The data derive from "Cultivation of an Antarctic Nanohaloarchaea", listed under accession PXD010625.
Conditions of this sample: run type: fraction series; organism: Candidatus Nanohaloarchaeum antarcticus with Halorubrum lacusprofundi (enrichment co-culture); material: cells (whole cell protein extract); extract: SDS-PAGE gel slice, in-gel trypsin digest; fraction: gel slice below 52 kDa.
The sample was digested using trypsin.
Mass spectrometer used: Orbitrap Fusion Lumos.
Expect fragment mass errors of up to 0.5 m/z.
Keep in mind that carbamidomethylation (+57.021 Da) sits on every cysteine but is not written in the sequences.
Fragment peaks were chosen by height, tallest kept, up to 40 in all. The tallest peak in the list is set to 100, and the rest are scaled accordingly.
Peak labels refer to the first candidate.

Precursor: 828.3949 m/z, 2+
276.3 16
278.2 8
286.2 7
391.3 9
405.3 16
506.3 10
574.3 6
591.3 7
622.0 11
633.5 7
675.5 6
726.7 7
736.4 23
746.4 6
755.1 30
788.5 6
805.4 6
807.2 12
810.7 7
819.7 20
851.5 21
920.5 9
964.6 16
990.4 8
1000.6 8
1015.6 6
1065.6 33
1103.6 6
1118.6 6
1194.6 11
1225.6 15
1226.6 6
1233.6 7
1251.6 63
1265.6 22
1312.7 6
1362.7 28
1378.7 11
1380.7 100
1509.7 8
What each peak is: y_2+ +MK 278.2; y_3+ +L 391.3; y_4+ +D 506.3; y_6+ +TE 736.4; y_7+ +D 851.5; y_8+ +L 964.6; y_9+ +T 1065.6; y_10+ +E 1194.6; y_11+ +G 1251.6; y_12+ +E 1380.7; y_13++ +K 755.1; b_2+ +FK 276.3; b_3+ +E 405.3; b_5+ +GE 591.3; b_7+ +TL 805.4; b_8+ +D 920.5; b_11+ +TED 1265.6; b_11++ 633.5; b_12+ +L 1378.7; b_13+ +M 1509.7; y_11-H2O+ 1233.6; y_12-H2O+ 1362.7; b_5-NH3+ 574.3; b_6-NH3+ 675.5; b_7-NH3+ 788.5; prec-H2O++ 819.7
Call: FKEGETLDTEDLMK
Probability correct: 99%
Next best: none
PTMs: none | Chemical formula: C71H114N16O27S | Explained intensity: 82% | Backbone bonds with an ion: 12 of 13